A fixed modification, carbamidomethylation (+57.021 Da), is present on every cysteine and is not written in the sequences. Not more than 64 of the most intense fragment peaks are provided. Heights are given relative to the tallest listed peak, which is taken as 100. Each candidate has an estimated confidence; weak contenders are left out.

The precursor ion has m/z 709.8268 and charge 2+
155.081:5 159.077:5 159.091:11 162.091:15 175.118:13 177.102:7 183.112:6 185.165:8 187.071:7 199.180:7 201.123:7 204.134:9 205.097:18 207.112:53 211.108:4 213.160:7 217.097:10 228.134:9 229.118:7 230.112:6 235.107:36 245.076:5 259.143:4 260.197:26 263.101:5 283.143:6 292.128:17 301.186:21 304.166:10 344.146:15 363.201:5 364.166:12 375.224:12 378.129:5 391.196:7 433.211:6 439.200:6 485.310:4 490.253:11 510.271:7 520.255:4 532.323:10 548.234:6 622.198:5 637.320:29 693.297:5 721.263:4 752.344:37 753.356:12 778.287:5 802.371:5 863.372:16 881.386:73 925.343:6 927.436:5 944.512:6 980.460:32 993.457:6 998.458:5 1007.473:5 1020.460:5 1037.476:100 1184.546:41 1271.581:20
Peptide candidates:
#1 FSFGVEDFDDLK - 99%
Modified residues: none
Molecular formula: C66H91N13O22
Theoretical neutral mass: 1417.6402 Da
Share of listed intensity explained: 73%
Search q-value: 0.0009
Residues whose order the peaks leave open: L11-K12
Annotation: 177.10 int(FG-CO) | 201.12 int(VE-CO) | 205.10 int(FG) | 207.11 a2+ | 211.11 int(VE-H2O) | 217.10 b2-H2O+ | 229.12 int(VE) | 235.11 b2+ | 245.08 int(ED) | 260.20 y2+ | 263.10 int(DF) | 292.13 int(SFG) | 304.17 int(FGV) | 344.15 int(VED) | 364.17 b3-H2O+ | 375.22 y3+ | 378.13 int(DFD) | 391.20 int(SFGV) | 433.21 int(FGVE) | 439.20 b4+ | 490.25 y4+ | 520.26 b5-H2O+ | 637.32 y5+ | 752.34 y6+ | 863.37 y7-H2O+ | 881.39 y7+ | 980.46 y8+ | 1020.46 y9-NH3+ | 1037.48 y9+ | 1184.55 y10+ | 1271.58 y11+

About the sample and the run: organism=Nicotiana benthamiana. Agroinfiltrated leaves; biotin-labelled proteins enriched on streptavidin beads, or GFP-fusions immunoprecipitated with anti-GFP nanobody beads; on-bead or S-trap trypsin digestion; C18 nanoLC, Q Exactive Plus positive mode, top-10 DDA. Conditions of this sample: material: leaf; treatment: biotin labelling; time: 30 min; extract: streptavidin enrichment of biotinylated proteins. Proteolysis: trypsin. Fragmentation used: HCD.